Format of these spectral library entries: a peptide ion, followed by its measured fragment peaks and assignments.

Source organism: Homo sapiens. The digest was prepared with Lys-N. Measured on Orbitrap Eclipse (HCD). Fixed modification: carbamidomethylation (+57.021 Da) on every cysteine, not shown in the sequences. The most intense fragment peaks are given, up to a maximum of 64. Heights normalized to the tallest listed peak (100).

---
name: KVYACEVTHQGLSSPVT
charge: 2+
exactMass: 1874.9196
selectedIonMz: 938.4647
mz_array: [129.10, 138.39, 143.13, 154.27, 169.13, 197.13, 228.17, 229.04, 247.14, 252.39, 298.18, 316.18, 608.78, 637.31, 637.82, 679.84, 693.84, 728.36, 737.36, 762.87, 766.87, 771.87, 780.87, 817.36, 820.40, 829.38, 850.41, 864.95, 878.93, 910.40, 920.47, 925.48, 951.45, 989.42, 1046.47, 1088.53, 1089.50, 1216.59, 1217.63, 1386.67, 1414.67, 1485.70, 1542.74, 1560.75, 1648.77]
intensity_array: [95, 14, 14, 11, 49, 59, 17, 35, 18, 14, 14, 100, 16, 41, 17, 30, 37, 32, 18, 43, 22, 59, 24, 18, 22, 16, 17, 22, 28, 22, 19, 16, 21, 18, 18, 27, 17, 26, 17, 40, 21, 33, 40, 51, 29]
assignment: [null, null, null, null, "int PV-CO", "int PV", "b2", null, null, null, "y3-H2O", "y3", "b10++", "b11++", null, null, "b12++", "b13-H2O++", "b13++", null, null, "b14-H2O++", "b14++", null, "b15-H2O++", null, "b7", null, "b16++", null, null, "y9", "b8", null, null, "b9", null, "b10", null, "b12", "y13", "y14", "b14-H2O", "b14", "y15"]
Posterior probability: 99%

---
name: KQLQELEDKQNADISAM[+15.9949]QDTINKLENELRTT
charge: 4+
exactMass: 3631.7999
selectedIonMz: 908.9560
mz_array: [120.08, 129.10, 226.12, 229.04, 240.13, 490.30, 609.33, 611.82, 621.33, 678.35, 713.36, 716.39, 733.38, 740.43, 762.37, 770.88, 827.42, 827.94, 862.42, 869.46, 884.12, 884.44, 888.95, 889.22, 892.96, 893.21, 893.46, 893.93, 895.41, 900.46, 904.48, 904.71, 904.96, 914.96, 939.46, 946.97, 958.49, 975.50, 981.48, 984.50, 990.47, 991.00, 1003.48, 1015.53, 1047.04, 1047.54, 1061.50, 1083.24, 1083.53, 1103.60, 1104.57, 1105.05, 1112.59, 1120.55, 1126.22, 1140.08, 1140.55, 1163.57, 1166.08, 1169.24, 1197.08, 1217.66, 1218.64, 1219.63]
intensity_array: [10, 100, 13, 31, 16, 16, 10, 15, 11, 15, 10, 11, 19, 14, 11, 28, 12, 11, 39, 11, 14, 14, 22, 21, 22, 39, 57, 13, 11, 17, 10, 34, 52, 11, 12, 13, 20, 39, 13, 23, 35, 47, 14, 11, 13, 20, 10, 12, 12, 14, 31, 31, 15, 16, 21, 13, 19, 10, 13, 18, 22, 26, 14, 13]
assignment: [null, null, null, null, "b2-NH3", "y4", "y10++", "b10-H2O++", null, null, "b12++", "y12++", "y6", "b6", "b13-NH3++", "b13++", "b14++", null, "y7", "b7", null, null, null, null, "precursor-CH4SO++++", "precursor-CH4SO++++ M+1", "precursor-CH4SO++++ M+2", null, null, null, null, "precursor-NH3++++", "precursor-NH3++++ M+1", null, null, "y16++", "y8-NH3", "y8", "y17-H2O++", "b8", "y17++", null, null, null, "y18++", "y18++ M+1", null, null, null, "y9", null, null, "b9", null, "y29+++", "y20++", null, null, null, null, "y21++", "y10", null, null]
Posterior probability: 99%

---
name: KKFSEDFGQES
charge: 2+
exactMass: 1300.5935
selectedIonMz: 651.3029
mz_array: [120.08, 129.10, 136.08, 181.77, 185.13, 191.43, 209.81, 217.08, 229.01, 229.04, 244.13, 256.17, 257.20, 361.69, 377.23, 404.26, 478.74, 534.26, 576.28, 623.34, 648.33, 731.42, 735.37, 755.38, 847.93, 861.45, 882.44, 939.45, 1067.51, 1074.54, 1295.62]
intensity_array: [36, 100, 22, 13, 14, 13, 14, 49, 27, 30, 15, 13, 25, 14, 13, 14, 32, 20, 16, 17, 14, 16, 20, 22, 23, 21, 19, 26, 33, 15, 24]
assignment: ["immonium F", null, null, null, null, null, null, "y2-H2O", null, null, null, null, "b2", null, null, "b3", null, "b9++", null, null, null, null, "b6", null, null, null, "b7", "b8", "b9", null, null]
Posterior probability: 99%